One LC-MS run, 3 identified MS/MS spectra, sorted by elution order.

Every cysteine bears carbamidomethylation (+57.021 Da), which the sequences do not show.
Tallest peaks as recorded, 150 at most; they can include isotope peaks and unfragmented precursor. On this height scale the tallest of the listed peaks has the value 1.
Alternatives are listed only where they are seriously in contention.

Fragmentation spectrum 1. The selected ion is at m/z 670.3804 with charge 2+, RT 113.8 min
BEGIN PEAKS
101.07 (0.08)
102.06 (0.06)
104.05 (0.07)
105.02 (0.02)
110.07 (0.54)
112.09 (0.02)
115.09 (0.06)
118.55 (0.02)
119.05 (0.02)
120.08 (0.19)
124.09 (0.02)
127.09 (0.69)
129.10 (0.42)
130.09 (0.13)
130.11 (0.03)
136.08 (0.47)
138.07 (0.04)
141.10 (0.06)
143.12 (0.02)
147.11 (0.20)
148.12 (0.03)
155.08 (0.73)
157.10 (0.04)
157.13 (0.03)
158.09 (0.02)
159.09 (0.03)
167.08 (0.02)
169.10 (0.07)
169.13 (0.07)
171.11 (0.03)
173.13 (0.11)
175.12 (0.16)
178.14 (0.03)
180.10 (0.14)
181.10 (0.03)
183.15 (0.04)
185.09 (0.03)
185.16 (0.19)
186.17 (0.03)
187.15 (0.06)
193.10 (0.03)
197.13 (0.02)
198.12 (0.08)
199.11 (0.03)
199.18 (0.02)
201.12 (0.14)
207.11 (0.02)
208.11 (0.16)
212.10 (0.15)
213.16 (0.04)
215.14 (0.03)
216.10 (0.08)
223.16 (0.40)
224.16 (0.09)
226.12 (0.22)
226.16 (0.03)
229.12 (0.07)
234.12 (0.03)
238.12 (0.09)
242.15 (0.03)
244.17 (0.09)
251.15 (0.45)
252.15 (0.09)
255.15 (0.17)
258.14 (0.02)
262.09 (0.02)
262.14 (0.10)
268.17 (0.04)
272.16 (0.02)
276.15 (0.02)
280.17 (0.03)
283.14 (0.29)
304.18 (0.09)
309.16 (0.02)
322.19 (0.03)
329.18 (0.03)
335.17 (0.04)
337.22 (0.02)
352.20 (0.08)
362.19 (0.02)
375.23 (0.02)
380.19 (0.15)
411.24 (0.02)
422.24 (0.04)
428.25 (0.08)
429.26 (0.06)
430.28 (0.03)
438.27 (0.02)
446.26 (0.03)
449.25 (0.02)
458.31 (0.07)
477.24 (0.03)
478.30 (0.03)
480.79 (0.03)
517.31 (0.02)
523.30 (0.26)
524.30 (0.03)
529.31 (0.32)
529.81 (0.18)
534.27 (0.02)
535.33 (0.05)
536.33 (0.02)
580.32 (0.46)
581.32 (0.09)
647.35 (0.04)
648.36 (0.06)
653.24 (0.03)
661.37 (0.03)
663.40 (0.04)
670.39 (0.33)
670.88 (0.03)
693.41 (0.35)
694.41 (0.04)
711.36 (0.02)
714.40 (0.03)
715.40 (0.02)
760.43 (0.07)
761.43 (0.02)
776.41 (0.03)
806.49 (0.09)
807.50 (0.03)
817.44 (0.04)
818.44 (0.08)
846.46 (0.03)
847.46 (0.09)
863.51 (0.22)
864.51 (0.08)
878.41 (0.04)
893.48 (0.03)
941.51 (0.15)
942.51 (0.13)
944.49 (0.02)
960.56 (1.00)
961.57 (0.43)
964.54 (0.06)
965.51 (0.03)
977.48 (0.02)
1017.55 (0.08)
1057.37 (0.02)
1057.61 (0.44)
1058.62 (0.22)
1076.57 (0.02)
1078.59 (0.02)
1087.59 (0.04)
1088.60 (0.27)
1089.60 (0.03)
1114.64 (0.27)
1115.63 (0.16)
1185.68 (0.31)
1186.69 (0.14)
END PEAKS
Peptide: GPAGPPGLLGPPGPR (prob. 0.99)
Organism: Homo sapiens
Peak identities:
| m/z | ion |
|---|---|
| 960.56 | y10 |
| 155.08 | b2 |
| 127.09 | a2 |
| 580.32 | y6 |
| 1057.61 | y11 |
| 961.57 | y10 isotope |
| 693.41 | y7 |
| 529.31 | y11²⁺ |
| 1185.68 | y13 |
| 283.14 | b4 |
| 1114.64 | y12 |
| 523.30 | y5 |
| 863.51 | y9 |
| 1058.62 | y11 isotope |
| 226.12 | b3 |
| 529.81 | y11²⁺ isotope |
| 255.15 | y2-NH3 |
| 208.11 | b3-H2O |
| 175.12 | y1 |
| 380.19 | b5 |
| 1186.69 | y13 isotope |
| 806.49 | y8 |
| 581.32 | y6 isotope |
| 352.20 | a5 |
| 864.51 | y9 isotope |
| 198.12 | a3 |
| 760.43 | b9 |
| 169.10 | int(PA) |
| 141.10 | int(PA-CO) |
| 535.33 | int(PPGLLG) |
| 647.35 | b8 |
| 268.17 | int(PGL) |
| 694.41 | y7 isotope |
| 477.24 | b6 |
| 524.30 | y5 isotope |
| 661.37 | precursor-H2O²⁺ |
| 480.79 | y10²⁺ |
| 171.11 | int(GL) |
| 478.30 | int(PPGLL) |
| 143.12 | int(GL-CO) |
| 761.43 | b9 isotope |
| 309.16 | int(GPPG) |
| 449.25 | a6 |
| 158.09 | y1-NH3 |
| 362.19 | b5-H2O |
| 438.27 | int(PGLLG) |
| 112.09 | R-NH3 immonium |
| 534.27 | b7 |

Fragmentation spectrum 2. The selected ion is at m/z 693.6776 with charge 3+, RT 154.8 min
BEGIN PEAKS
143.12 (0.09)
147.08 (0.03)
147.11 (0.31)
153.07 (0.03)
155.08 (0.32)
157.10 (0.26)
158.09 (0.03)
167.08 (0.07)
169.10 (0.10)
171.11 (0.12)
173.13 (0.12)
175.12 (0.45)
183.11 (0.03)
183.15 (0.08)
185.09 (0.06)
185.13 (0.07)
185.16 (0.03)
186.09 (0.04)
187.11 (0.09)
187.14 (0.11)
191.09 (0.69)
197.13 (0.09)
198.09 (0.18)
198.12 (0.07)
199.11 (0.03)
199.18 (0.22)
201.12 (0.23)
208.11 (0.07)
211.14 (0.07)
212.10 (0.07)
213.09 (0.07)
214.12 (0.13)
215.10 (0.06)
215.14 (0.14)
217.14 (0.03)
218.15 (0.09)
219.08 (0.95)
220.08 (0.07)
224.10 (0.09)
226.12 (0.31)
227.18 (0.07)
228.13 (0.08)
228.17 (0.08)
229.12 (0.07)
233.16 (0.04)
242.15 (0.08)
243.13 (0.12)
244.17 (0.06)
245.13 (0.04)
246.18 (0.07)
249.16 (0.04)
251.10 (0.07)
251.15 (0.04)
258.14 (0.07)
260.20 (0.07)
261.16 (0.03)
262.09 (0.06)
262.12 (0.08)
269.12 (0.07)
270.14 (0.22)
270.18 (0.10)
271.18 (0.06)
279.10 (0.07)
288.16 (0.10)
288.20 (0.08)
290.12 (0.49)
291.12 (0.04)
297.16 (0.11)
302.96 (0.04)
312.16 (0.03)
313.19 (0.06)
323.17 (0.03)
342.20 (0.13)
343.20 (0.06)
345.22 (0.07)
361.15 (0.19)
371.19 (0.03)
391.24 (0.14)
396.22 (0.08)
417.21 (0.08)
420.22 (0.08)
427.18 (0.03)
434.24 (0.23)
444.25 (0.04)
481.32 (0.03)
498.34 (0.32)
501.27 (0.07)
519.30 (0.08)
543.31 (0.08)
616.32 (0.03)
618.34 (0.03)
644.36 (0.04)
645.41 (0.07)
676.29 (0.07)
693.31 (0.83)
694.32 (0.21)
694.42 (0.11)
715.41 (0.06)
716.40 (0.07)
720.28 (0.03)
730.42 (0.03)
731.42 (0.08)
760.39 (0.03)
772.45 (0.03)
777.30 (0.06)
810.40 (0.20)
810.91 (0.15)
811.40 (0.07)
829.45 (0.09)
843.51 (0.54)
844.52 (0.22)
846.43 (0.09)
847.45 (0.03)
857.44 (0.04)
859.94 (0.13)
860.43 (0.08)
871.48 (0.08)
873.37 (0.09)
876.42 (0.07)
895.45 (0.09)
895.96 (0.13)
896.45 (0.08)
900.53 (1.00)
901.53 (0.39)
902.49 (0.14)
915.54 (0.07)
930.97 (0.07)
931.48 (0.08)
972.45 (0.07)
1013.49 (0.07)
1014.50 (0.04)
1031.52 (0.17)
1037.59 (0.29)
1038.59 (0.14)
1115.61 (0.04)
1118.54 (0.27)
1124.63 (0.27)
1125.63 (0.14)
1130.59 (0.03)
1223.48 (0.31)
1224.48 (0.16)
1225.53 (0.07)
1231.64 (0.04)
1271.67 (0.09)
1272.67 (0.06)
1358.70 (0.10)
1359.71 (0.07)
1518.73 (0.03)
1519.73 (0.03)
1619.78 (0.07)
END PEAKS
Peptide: M(ox)AAAVTCSFSHGPTFPIIR (prob. 0.99)
Organism: Homo sapiens
Peak identities:
| m/z | ion |
|---|---|
| 900.53 | y8 |
| 219.08 | b2 |
| 191.09 | a2 |
| 843.51 | y7 |
| 290.12 | b3 |
| 175.12 | y1 |
| 901.53 | y8 isotope |
| 155.08 | b2-CH4SO |
| 498.34 | y4 |
| 226.12 | b3-CH4SO |
| 1037.59 | y9 |
| 1124.63 | y10 |
| 201.12 | int(VT) |
| 199.18 | int(II-CO) |
| 844.52 | y7 isotope |
| 810.40 | y14²⁺ |
| 361.15 | b4 |
| 810.91 | y14²⁺ isotope |
| 1038.59 | y9 isotope |
| 1125.63 | y10 isotope |
| 214.12 | int(AAA) |
| 859.94 | y15²⁺ |
| 895.96 | y16²⁺ isotope |
| 173.13 | int(VT-CO) |
| 171.11 | int(AV) |
| 297.16 | b4-CH4SO |
| 895.45 | y16²⁺ |
| 143.12 | int(AV-CO) |
| 396.22 | b5-CH4SO |
| 519.30 | y9²⁺ |
| 288.20 | y2 |
| 183.15 | int(PI-CO) |
| 262.12 | a3 |
| 931.48 | y17²⁺ isotope |
| 860.43 | y15²⁺ isotope |
| 242.15 | int(AAV) |
| 227.18 | int(II) |
| 220.08 | b2 isotope |
| 211.14 | int(PI) |
| 811.40 | y14²⁺ 2nd isotope |
| 930.97 | y17²⁺ |
| 645.41 | y5 |
| 343.20 | int(AAVT) |
| 313.19 | int(AAAV) |
| 262.09 | int(TC) |
| 271.18 | y2-NH3 |
| 245.13 | int(FP) |
| 291.12 | b3 isotope |
| 481.32 | y4-NH3 |
| 183.11 | int(VT-H2O) |
| 199.11 | int(PT) |
| 217.14 | int(FP-CO) |
| 158.09 | y1-NH3 |

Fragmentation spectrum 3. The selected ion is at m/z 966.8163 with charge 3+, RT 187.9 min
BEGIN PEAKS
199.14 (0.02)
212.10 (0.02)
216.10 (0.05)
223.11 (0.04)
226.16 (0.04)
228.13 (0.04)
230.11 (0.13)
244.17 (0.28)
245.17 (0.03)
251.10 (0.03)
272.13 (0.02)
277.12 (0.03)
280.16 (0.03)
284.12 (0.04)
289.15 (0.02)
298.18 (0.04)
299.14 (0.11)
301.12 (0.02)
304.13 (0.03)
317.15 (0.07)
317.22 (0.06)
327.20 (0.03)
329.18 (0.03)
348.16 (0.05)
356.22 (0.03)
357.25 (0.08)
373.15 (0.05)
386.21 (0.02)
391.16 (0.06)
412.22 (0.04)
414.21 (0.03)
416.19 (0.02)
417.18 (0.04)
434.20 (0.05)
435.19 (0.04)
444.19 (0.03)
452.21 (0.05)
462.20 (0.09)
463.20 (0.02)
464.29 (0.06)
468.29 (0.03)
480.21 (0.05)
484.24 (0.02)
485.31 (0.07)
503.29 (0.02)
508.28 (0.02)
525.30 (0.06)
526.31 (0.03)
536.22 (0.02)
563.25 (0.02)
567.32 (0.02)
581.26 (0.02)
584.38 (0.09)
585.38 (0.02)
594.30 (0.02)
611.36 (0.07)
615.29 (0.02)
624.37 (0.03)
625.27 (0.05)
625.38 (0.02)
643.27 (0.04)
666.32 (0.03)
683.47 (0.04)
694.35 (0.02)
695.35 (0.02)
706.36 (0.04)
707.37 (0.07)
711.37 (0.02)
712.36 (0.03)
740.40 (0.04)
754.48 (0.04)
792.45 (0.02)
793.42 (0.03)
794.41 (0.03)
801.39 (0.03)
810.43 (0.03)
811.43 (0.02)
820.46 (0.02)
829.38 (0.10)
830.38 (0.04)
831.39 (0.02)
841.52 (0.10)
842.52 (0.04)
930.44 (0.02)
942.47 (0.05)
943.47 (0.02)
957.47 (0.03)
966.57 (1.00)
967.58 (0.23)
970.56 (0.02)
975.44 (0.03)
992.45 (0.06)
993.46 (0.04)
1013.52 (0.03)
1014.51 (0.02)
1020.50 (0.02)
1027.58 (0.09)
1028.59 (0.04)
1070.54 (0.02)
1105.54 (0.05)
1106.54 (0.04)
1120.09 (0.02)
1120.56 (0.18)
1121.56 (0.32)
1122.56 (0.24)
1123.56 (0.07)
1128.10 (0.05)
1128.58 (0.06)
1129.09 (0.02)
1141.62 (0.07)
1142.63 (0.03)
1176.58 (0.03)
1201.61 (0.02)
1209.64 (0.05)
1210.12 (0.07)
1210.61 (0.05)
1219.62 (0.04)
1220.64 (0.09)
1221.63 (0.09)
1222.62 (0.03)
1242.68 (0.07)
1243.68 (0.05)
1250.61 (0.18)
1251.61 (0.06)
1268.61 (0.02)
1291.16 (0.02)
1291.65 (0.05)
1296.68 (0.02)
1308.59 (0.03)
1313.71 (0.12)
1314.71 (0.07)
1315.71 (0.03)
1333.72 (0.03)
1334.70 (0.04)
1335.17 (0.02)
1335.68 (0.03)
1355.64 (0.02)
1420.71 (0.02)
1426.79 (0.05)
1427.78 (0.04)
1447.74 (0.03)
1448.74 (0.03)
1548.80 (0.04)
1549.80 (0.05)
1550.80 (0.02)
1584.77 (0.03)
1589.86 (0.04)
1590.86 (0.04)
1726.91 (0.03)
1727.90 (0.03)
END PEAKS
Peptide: TGASYYGEQTLHYIATNGESAVVQLPK with an M+1 precursor (prob. 0.90)
Organism: Homo sapiens
Peak identities:
| m/z | ion |
|---|---|
| 244.17 | y2 |
| 230.11 | b3 |
| 1313.71 | y13 |
| 299.14 | b4-H2O |
| 841.52 | y8 |
| 1027.58 | y10 |
| 584.38 | y5 |
| 462.20 | b5-H2O |
| 357.25 | y3 |
| 317.15 | b4 |
| 1314.71 | y13 isotope |
| 485.31 | y4 |
| 1242.68 | y12 |
| 1141.62 | y11 |
| 216.10 | int(GAS) |
| 1243.68 | y12 isotope |
| 1128.10 | y21²⁺ |
| 1426.79 | y14 |
| 625.27 | b6-H2O |
| 452.21 | a5 |
| 1209.64 | y22²⁺ |
| 480.21 | b5 |
| 754.48 | y7 |
| 1028.59 | y10 isotope |
| 1427.78 | y14 isotope |
| 1589.86 | y15 |
| 1590.86 | y15 isotope |
| 842.52 | y8 isotope |
| 226.16 | y2-H2O |
| 643.27 | b6 |
| 1142.63 | y11 isotope |
| 327.20 | int(VVQ) |
| 1726.91 | y16 |
| 245.17 | y2 isotope |
| 468.29 | y4-NH3 |
| 1308.59 | b12 |
| 1315.71 | y13 2nd isotope |
| 212.10 | b3-H2O |
| 463.20 | b5-H2O isotope |
| 1291.16 | y23²⁺ |
| 585.38 | y5 isotope |
| 970.56 | y9 |
| 289.15 | a4 |
| 1296.68 | y13-NH3 |

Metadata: The analysed material came from Homo sapiens. Conditions of this sample: material: cell line; strain: JHOS4. Protein digestion was performed with trypsin. The method of fragmentation was HCD.